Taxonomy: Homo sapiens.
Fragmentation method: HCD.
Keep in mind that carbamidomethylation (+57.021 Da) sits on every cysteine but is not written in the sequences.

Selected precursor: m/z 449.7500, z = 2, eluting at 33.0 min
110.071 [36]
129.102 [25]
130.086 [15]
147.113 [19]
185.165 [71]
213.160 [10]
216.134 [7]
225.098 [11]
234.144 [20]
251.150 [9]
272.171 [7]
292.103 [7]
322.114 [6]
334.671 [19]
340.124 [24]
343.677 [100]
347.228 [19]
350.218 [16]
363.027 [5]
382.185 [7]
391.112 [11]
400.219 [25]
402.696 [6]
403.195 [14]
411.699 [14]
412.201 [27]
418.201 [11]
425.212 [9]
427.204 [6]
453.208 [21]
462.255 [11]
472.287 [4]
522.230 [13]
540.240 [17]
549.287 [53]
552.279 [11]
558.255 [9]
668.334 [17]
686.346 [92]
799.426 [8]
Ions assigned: 343.677 is y6 2+ | 686.346 is y6 | 185.165 is a2 | 549.287 is y5 | 110.071 is imm(H) | 400.219 is y7 2+ | 129.102 is y1-H2O | 340.124 is int HSD | 453.208 is int IHSD | 234.144 is y2 | 347.228 is y3 | 147.113 is y1 | 334.671 is y6-H2O 2+ | 668.334 is y6-H2O | 350.218 is b3 | 130.086 is y1-NH3 | 552.279 is b5 | 225.098 is int HS | 462.255 is y4 | 213.160 is b2 | 251.150 is int IH | 799.426 is y7 | 216.134 is y2-H2O | 322.114 is int HSD-H2O
Shortlist:
1. VIHSDLSK - 90%
Elemental formula: C39H67N11O13
Monoisotopic mass: 897.4920 Da
Error: -7.3 ppm
Matched intensity: 79%
Bond coverage: 7 of 7
Source protein: Gamma-tubulin complex component 5 (TUBGCP5, Q96RT8)
Organism: Homo sapiens
Residues the ladder does not order: none